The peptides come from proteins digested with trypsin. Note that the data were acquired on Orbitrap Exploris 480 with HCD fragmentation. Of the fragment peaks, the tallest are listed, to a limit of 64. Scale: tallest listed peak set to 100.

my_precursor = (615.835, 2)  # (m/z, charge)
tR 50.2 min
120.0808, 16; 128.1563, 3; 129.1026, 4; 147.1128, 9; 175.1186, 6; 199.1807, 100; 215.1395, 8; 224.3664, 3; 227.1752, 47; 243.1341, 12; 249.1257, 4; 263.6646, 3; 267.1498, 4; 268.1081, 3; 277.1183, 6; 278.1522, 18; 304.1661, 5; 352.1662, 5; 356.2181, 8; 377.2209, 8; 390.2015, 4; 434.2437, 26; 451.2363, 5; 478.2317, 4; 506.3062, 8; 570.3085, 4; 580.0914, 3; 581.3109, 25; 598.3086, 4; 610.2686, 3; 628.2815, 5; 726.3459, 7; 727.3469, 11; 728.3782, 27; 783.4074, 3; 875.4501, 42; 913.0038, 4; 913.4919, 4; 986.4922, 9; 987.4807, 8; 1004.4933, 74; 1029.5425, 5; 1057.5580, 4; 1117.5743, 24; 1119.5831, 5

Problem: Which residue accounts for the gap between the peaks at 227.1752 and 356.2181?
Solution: Measured gap 129.0429 versus residue mass 129.0426: a match to glutamate (E).

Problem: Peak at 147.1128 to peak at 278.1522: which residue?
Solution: The gap comes to 131.0394. The residue that fits is methionine (M), residue mass 131.0405.

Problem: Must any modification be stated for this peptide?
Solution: No, none to report.

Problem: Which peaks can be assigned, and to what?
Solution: 147.1128 is y1 | 278.1522 is y2 | 377.2209 is y3 | 434.2437 is y4 | 581.3109 is y5 | 728.3782 is y6 | 875.4501 is y7 | 1004.4933 is y8 | 1117.5743 is y9 | 227.1752 is b2 | 356.2181 is b3 | 129.1026 is y1-H2O | 199.1807 is a2 | 215.1395 is internal LE-CO | 243.1341 is internal LE | 249.1257 is internal EF-CO | 277.1183 is internal EF | 304.1661 is internal FGV | 352.1662 is internal FFG | 390.2015 is internal LEF | 451.2363 is internal FFGV | 120.0808 is imm. F

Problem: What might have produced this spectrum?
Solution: ILEFFFGVMK
Certainty: confident

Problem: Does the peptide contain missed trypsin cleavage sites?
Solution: None.

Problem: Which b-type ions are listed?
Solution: b2 and b3.

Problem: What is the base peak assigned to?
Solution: m/z 199.1807 is due to a2, that is, the first 2 residues (IL), charge 1+, minus CO.